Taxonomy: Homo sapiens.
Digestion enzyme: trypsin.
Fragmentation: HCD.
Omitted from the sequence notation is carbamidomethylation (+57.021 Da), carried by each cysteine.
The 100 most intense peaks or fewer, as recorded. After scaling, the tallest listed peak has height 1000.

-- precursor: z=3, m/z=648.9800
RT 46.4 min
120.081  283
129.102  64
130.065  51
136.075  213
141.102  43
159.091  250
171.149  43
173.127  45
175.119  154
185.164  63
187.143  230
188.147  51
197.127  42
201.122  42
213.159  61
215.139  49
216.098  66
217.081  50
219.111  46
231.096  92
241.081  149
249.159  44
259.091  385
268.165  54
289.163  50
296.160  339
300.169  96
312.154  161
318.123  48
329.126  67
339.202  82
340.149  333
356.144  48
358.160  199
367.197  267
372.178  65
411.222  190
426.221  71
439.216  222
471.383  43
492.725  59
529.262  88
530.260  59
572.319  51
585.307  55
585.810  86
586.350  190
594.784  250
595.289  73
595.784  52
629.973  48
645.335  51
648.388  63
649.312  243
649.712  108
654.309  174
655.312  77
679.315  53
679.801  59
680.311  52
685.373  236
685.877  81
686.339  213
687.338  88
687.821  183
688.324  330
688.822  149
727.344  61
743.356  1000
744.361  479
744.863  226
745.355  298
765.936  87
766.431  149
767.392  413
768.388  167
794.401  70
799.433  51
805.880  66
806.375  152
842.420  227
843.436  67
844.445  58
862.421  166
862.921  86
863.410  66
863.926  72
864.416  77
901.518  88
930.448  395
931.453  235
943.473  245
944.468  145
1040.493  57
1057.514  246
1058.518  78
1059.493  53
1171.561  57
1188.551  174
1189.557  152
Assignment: EEVVLWMNTVGPYHNR as its M+1 isotope
Confidence: good
Alternatives: none in contention
PTMs: none | Explained intensity: 49% | Bond coverage: 12 of 15 | Protein match: Transmembrane 9 superfamily member 3 (TM9SF3, Q9HD45) | Residues: 39-54 | Protein's organism: Homo sapiens | Measured neutral mass: 1943.918 Da (M+1 peak)
Explained peaks: 136.075 -> imm Y, 159.091 -> imm W, 173.127 -> int(TV-CO), 175.119 -> y1, 185.164 -> int(VL-CO), 201.122 -> int(TV), 213.159 -> int(VL), 216.098 -> int(NT), 231.096 -> a2, 241.081 -> b2-H2O, 259.091 -> b2, 289.163 -> y2, 300.169 -> int(LW), 340.149 -> b3-H2O, 358.160 -> b3, 372.178 -> y6++, 426.221 -> y3, 439.216 -> b4-H2O, 529.262 -> y9++, 594.784 -> y10++, 595.289 -> y10++ isotope, 679.315 -> y11-NH3++, 686.339 -> y5, 687.338 -> y5 isotope, 687.821 -> y11++, 688.324 -> y11++ isotope, 688.822 -> y11++ 2nd isotope, 743.356 -> y6, 744.361 -> y6 isotope, 842.420 -> y7, 843.436 -> y14++, 943.473 -> y8, 944.468 -> y8 isotope, 1040.493 -> y9-NH3, 1057.514 -> y9, 1058.518 -> y9 isotope, 1188.551 -> y10, 1189.557 -> y10 isotope